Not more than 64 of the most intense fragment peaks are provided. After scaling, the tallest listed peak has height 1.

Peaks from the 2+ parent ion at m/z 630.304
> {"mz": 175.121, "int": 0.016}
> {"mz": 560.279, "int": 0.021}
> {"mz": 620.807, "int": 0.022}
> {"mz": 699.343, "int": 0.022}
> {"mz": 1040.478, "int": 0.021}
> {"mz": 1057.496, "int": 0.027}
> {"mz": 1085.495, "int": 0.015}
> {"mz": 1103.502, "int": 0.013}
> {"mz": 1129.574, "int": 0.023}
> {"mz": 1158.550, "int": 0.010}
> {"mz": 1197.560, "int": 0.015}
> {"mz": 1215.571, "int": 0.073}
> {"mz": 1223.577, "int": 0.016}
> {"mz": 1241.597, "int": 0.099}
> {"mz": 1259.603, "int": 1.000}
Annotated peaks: 1259.60 is prec | 1057.50 is y10 | 1040.48 is y10-NH3 | 175.12 is y1 | 1085.50 is b11 | 1158.55 is y11
What it could be:
1) TTSSTSSGGYRR [probable, 90%]
PTMs: none
Elemental formula: C49H82N18O21
Matched intensity: 78%
Cleavages seen: 3 of 11
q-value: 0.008
Species: Homo sapiens

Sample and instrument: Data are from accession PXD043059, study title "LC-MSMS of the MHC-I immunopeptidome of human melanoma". Origin (species): Homo sapiens. Sample details: extract: MHC class I immunoprecipitated peptides. The peptides went into the measurement without being digested by a protease. Instrument = orbitrap.